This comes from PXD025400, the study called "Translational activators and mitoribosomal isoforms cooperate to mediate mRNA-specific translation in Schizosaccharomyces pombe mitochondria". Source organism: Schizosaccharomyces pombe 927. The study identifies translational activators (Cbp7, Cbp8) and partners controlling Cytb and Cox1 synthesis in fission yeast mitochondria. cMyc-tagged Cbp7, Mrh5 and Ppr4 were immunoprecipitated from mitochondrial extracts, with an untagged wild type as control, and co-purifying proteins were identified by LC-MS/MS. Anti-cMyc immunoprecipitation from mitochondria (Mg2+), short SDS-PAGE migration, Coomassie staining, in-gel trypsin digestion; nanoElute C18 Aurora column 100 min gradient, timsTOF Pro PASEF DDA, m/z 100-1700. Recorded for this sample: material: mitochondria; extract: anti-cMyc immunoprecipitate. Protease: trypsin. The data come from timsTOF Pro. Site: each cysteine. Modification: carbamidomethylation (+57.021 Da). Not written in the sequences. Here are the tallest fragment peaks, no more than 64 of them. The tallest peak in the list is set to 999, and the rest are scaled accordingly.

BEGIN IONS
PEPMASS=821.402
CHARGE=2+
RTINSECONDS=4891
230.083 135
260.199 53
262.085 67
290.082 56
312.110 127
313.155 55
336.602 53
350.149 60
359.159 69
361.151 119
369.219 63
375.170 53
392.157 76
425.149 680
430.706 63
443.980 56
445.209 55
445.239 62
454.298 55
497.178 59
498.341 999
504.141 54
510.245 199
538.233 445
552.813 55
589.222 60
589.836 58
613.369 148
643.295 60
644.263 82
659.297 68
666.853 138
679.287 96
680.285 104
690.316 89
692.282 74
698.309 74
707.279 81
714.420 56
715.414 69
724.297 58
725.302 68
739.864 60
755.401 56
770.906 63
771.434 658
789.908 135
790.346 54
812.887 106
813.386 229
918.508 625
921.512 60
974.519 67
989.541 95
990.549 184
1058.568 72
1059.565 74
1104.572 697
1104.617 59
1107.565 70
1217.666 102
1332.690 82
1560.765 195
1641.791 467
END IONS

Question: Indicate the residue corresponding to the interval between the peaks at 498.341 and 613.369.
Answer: A difference of 115.028 is observed; it matches aspartate (D), residue mass 115.027.

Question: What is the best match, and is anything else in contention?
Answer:
#1 YM[Oxidation]NLN[Deamidated]AFGTDPLLR	99%

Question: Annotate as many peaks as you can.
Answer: 498.341 -> y4, 613.369 -> y5, 714.420 -> y6, 771.434 -> y7, 918.508 -> y8, 989.541 -> y9, 1104.572 -> y10, 1217.666 -> y11, 739.864 -> y13++, 425.149 -> b3, 538.233 -> b4, 724.297 -> b6, 361.151 -> b3-CH4SO, 707.279 -> b6-NH3, 812.887 -> parent-NH3++, 1641.791 -> parent, 262.085 -> int. M[Oxidation]N, 375.170 -> int. M[Oxidation]NL

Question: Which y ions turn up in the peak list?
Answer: y4, y5, y6, y7, y8, y9, y10, y11 and y13.